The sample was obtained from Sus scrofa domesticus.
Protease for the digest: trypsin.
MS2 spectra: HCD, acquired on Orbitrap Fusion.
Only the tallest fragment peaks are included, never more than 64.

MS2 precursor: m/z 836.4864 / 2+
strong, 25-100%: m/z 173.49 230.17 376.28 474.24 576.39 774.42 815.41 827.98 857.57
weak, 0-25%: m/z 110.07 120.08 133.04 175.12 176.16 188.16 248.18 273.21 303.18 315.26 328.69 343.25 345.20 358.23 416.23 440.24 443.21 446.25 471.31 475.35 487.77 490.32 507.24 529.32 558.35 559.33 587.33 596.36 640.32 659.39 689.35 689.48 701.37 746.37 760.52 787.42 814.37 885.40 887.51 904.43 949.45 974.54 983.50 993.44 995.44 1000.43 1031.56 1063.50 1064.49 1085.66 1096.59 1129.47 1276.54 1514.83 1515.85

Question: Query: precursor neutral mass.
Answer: M = (m/z − 1.00728) × 2 = 1670.958 Da.

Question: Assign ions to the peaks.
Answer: 376.28 [y1], 475.35 [y2], 576.39 [y3], 689.48 [y4], 760.52 [y5], 857.57 [y6], 1085.66 [y8], 345.20 [b1], 474.24 [b2], 587.33 [b3], 701.37 [b4], 815.41 [b5], 983.50 [b7], 1096.59 [b8], 446.25 [a2], 559.33 [a3], 787.42 [a5], 827.98 [p-NH3++], 230.17 [whole tag]

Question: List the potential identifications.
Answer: (+229.16)-DEINNPALTVK(+229.16) (99%)

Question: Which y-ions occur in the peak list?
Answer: y1, y2, y3, y4, y5, y6 and y8.

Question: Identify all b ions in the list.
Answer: b1, b2, b3, b4, b5, b7 and b8.